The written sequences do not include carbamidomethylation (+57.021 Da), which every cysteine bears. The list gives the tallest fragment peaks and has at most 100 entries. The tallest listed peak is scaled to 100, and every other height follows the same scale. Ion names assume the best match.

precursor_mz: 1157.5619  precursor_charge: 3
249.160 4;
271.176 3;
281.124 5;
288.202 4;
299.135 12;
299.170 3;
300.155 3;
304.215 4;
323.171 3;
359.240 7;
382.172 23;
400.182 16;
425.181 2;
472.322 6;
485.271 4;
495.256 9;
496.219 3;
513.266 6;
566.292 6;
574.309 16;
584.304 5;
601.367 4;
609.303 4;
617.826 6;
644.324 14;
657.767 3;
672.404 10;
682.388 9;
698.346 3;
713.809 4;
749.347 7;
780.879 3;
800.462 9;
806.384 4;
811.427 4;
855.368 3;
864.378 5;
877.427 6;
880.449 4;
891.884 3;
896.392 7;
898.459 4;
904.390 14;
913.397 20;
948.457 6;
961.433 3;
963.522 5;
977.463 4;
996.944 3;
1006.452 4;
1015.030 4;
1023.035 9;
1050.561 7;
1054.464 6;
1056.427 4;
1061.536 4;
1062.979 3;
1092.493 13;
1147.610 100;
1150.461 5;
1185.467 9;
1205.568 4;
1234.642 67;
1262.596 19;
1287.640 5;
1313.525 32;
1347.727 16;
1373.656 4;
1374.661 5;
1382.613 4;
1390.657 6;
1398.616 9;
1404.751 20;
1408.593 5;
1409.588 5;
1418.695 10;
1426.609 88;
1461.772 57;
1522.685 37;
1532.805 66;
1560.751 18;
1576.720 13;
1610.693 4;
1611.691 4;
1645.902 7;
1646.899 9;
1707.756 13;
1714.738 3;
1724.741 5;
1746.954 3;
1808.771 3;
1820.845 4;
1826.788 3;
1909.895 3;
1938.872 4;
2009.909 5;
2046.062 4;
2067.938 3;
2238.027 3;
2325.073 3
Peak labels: 249.160 a2, 271.176 y2-NH3, 281.124 int. PSN-H2O, 288.202 y2, 299.135 int. PSN, 299.170 int. IAGG, 359.240 y3, 400.182 int. PSNT, 472.322 y4, 513.266 int. PSNTI, 574.309 y10^2+, 584.304 int. PSNTIA, 601.367 y5, 617.826 y11^2+, 672.404 y6, 713.809 b11^2+, 800.462 y7, 896.392 b7, 904.390 b15-H2O^2+, 913.397 b15^2+, 961.433 b16-NH3^2+, 963.522 y8, 996.944 b17-NH3^2+, 1023.035 y20^2+, 1050.561 y9, 1056.427 b8, 1147.610 y10, 1185.467 b9, 1234.642 y11, 1313.525 b10, 1347.727 y12, 1398.616 a11, 1404.751 y13, 1408.593 b11-H2O, 1409.588 b11-NH3, 1426.609 b11, 1461.772 y14, 1532.805 y15, 1560.751 y28-NH3^2+, 1610.693 b13, 1611.691 b13 iso1, 1645.902 y16, 1646.899 y16 iso1, 1724.741 b14, 1808.771 b15-NH3, 1938.872 b16, 2009.909 b17
Leading candidate: LYGYDHFCEQLPSNTIAGGLSPSYQAELALR
Confidence: almost certain
Elemental formula: C155H232N40O49S
Precursor error: +0.8 ppm
Bonds covered: 22 of 30
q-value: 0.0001
Protein: Phenylalanine--tRNA ligase beta subunit (pheT, P74296)
Location: 487-517
Protein's organism: Synechocystis sp.
Neutral mass: 3469.664 Da
Residues the ladder does not order: L1-F7, P12-S13, L30-R31

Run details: Organism(s): Synechocystis sp. PCC 6803 substr. GT-I. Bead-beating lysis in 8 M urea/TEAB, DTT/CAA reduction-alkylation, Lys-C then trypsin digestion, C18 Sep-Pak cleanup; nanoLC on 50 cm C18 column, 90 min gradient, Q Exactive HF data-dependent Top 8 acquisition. Sample conditions: strain: PCC 6803 substrain GT-I; material: cells; medium: BG-11; setting: turbidostat photobioreactor, artificial day-night light regime, 7% CO2. The proteins underwent trypsin digestion. Setup: Q Exactive HF, HCD.